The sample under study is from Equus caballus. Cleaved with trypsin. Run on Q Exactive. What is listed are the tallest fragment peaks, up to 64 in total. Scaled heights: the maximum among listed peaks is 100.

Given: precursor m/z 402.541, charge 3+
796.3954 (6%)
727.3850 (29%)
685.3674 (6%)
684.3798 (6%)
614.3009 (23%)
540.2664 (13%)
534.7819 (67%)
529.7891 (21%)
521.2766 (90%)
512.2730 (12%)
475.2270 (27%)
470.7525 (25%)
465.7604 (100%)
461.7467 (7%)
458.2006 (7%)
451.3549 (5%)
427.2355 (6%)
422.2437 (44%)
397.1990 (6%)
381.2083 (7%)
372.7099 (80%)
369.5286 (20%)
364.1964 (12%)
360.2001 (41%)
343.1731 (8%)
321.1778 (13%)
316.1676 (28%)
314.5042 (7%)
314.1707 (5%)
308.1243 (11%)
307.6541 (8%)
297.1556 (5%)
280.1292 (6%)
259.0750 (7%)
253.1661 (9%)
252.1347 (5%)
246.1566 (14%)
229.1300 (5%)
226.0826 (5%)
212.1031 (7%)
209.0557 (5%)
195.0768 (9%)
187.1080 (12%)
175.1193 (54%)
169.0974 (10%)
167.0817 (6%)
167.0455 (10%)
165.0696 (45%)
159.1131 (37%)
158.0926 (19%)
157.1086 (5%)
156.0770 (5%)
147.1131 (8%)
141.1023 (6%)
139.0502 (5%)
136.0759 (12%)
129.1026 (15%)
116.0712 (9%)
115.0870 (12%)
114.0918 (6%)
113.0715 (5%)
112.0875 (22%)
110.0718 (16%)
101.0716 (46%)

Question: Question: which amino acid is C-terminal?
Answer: Arginine, i.e. R.

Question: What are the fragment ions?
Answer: y1 +R 175.1193, y2 +A 246.1566, y3 +N 360.2001, y4 +D 475.2270, y5^2 +R 316.1676, y6^2 +L 372.7099, y7^2 +V 422.2437, y8^2 +S 465.7604, y9^2 +Q 529.7891, y1-18 157.1086, y1-17 158.0926, y2-17 229.1300, y3-17 343.1731, y4-17 458.2006, y5-17 614.3009, y5-17^2 307.6541, y6-17 727.3850, y6-17^2 364.1964, y9-17^2 521.2766, b2-64 212.1031, b2-17 259.0750, p-64^3 381.2083, internal SV-28 159.1131, internal SV-18 169.0974, internal SV 187.1080, immonium Q 101.0716, immonium R-17 112.0875

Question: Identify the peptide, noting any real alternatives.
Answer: M[+15.9949]QSVLRDNAR (high)

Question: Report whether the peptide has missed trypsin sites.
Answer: It contains 1, located after R6.

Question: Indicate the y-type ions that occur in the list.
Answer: y1, y2, y3, y4, y5, y6, y7, y8 and y9.

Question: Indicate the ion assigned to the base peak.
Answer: m/z 465.7604: y8^2, the last 8 residues (SVLRDNAR), charge 2+.